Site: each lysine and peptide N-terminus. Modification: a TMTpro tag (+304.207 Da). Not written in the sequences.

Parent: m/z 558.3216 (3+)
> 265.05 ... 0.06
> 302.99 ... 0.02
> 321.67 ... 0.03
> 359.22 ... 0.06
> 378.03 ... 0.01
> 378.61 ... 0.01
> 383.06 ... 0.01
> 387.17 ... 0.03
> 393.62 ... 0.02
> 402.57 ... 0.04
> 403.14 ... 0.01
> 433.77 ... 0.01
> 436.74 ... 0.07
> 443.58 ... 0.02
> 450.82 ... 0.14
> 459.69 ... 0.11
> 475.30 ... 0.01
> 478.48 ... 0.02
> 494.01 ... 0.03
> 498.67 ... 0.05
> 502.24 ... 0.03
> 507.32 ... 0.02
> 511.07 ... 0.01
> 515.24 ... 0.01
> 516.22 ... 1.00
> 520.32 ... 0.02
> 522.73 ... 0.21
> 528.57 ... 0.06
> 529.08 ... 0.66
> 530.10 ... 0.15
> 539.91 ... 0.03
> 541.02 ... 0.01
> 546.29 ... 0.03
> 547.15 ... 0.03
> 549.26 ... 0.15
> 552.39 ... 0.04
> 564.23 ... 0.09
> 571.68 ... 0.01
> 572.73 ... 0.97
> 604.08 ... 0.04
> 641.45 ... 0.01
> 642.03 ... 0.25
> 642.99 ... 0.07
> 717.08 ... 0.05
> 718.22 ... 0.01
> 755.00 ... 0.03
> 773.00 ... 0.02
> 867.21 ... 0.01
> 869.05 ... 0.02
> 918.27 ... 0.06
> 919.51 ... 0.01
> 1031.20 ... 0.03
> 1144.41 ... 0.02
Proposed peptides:
* GIEISNLLPEQR [0.99]
Chemical formula: C67[13C]7H126N18[15N]2O23
Precursor mass error: -3.0 ppm
Matched intensity: 78%
Residues whose order the peaks leave open: G1-E3, P9-E10, Q11-R12
Fragment ions: 516.22 (b7^2); 572.73 (b8^2); 529.08 (y4); 642.03 (y5); 530.10 (y4 M+1); 450.82 (b6-H2O^2); 459.69 (b6^2); 564.23 (b8-H2O^2 or b8-NH3^2); 642.99 (y5 M+1); 918.27 (b6); 265.05 (y4^2); 717.08 (b4); 604.08 (b3); 755.00 (y6); 321.67 (y5^2); 1031.20 (b7); 869.05 (y7); 1144.41 (b8); 302.99 (y2); 718.22 (b4 M+1)

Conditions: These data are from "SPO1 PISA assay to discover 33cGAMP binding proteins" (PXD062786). Organism of origin: Bacillus phage SPO1. The sample: material: phage-infected cell lysate; extract: soluble protein after heat treatment (PISA); multiplexed conditions: buffer control, 3′3′-cGAMP 200 µM, 3′3′-cGG 200 µM; heat gradient 48–58 °C. Digested with trypsin. Instrument: Orbitrap Eclipse, CID. MS2 resolution: low (0.5 m/z tolerance).